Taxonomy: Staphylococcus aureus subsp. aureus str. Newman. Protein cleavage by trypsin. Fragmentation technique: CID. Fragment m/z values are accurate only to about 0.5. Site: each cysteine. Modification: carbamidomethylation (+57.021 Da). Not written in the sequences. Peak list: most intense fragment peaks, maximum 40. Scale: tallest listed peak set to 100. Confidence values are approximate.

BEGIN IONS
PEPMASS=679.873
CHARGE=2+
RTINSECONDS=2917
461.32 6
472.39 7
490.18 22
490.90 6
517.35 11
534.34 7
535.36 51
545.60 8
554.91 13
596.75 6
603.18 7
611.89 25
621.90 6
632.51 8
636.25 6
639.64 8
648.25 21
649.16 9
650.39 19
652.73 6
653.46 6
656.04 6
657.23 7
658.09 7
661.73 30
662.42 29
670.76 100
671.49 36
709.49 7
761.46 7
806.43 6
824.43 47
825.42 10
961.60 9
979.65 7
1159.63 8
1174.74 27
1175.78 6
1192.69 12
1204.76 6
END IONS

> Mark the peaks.
- y4, 535.36
- y5 +D, 650.39
- y8 +SLE, 979.65
- y8 2+, 490.18
- y9 2+ +E, 554.91
- y10 2+ +N, 611.89
- b6, 709.49
- b7 +D, 824.43
- b10 +ALR(+10.01), 1174.74
- y4-H2O, 517.35
- y5-H2O, 632.51
- y6-H2O, 761.46
- y8-H2O, 961.60
- y10-H2O, 1204.76
- b7-H2O, 806.43
- parent-H2O 2+, 670.76
- b7 isotope, 825.42
- b10 isotope, 1175.78

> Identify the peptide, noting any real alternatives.
#1 K(+8.01)NESLEDALR(+10.01)R(+10.01)	high

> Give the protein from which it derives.
Small ribosomal subunit protein bS21 (rpsU, A6QHB8), residues 8 to 18.

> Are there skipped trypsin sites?
It has none.

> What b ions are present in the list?
b6, b7 and b10.